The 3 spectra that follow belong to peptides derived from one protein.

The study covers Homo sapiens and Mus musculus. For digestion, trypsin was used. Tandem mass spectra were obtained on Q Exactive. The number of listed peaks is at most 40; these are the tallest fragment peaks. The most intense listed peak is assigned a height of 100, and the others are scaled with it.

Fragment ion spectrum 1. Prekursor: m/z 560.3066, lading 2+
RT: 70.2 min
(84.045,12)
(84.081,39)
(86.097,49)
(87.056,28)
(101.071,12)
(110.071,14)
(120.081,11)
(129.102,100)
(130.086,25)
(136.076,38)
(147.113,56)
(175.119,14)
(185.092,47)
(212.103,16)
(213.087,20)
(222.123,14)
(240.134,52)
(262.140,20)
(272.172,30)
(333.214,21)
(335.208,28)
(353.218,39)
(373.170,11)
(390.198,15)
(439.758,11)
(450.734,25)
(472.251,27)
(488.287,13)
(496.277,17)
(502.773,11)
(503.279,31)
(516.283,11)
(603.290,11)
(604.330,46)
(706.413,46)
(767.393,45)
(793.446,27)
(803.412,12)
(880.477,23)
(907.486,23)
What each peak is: 147.113 (y1 +K) | 262.140 (y2 +D) | 390.198 (y3 +Q) | 503.279 (y4 +L) | 604.330 (y5 +T) | 767.393 (y6 +Y) | 880.477 (y7 +L) | 240.134 (b2 +(pyro)-QK) | 353.218 (b3 +L) | 516.283 (b4 +Y) | 129.102 (y1-18) | 130.086 (y1-17) | 373.170 (y3-17) | 496.277 (y8-17(2+)) | 222.123 (b2-18) | 335.208 (b3-18) | 84.045 (a1) | 488.287 (a4) | 84.081 (Imm-K-17) | 86.097 (Imm-L/I) | 101.071 (Imm-Q) | 136.076 (Imm-Y)
Call: (pyro)-QKLYTLQDK (0.99)
Probable second peptide in the scan: DPNSPLYSVK, charge 2, m/z 560.29; its peaks: 213.087 (b2) | 333.214 (y3) | 706.413 (y6) | 793.446 (y7) | 907.486 (y8)

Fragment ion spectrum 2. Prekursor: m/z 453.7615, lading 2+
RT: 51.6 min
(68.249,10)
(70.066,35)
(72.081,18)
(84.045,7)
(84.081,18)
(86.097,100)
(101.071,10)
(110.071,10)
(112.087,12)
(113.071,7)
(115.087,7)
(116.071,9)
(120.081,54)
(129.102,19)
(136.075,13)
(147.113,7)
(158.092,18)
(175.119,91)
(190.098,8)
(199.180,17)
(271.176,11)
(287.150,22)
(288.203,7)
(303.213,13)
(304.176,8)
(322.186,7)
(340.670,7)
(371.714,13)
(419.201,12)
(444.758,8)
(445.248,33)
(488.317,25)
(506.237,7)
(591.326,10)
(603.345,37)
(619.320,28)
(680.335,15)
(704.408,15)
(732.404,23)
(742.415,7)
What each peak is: 175.119 (y1 +R) | 288.203 (y2 +L) | 488.317 (y4 +SI) | 603.345 (y5 +D) | 304.176 (b2 +FR) | 419.201 (b3 +D) | 506.237 (b4 +S) | 619.320 (b5 +I) | 732.404 (b6 +L) | 158.092 (y1-17) | 271.176 (y2-17) | 742.415 (y6-17) | 371.714 (y6-17(2+)) | 287.150 (b2-17) | 591.326 (a5) | 704.408 (a6) | 444.758 (prec-18(2+)) | 445.248 (prec-17(2+)) | 86.097 (Imm-L/I) | 112.087 (Imm-R-17) | 120.081 (Imm-F)
Call: FRDSILR (0.99)

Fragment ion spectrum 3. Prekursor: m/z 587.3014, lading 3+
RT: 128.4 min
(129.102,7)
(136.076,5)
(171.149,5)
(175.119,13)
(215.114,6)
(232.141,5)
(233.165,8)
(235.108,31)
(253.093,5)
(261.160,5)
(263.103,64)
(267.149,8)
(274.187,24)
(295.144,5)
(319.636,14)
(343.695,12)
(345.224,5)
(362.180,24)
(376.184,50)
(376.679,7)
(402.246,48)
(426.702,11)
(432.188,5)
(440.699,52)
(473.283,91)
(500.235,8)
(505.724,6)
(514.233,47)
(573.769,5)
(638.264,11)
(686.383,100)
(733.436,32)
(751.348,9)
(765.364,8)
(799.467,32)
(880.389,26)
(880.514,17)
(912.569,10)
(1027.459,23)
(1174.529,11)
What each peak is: 175.119 (y1 +R) | 232.141 (y2 +G) | 345.224 (y3 +I) | 402.246 (y4 +G) | 473.283 (y5 +A) | 733.436 (y7 +FL) | 253.093 (b2 +DH) | 638.264 (b5 +RDN) | 319.636 (b5(2+)) | 751.348 (b6 +L) | 880.389 (b7 +E) | 440.699 (b7(2+)) | 1027.459 (b8 +F) | 514.233 (b8(2+)) | 1174.529 (b9 +F) | 215.114 (y2-17) | 432.188 (b7-17(2+)) | 505.724 (b8-17(2+)) | 233.165 (internal FL-28) | 261.160 (internal FL) | 267.149 (internal FF-28) | 295.144 (internal FF)
Call: DHRDNLEFFLAGIGR (0.99)

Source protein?
Fatty acid synthase (FASN, P49327, Homo sapiens).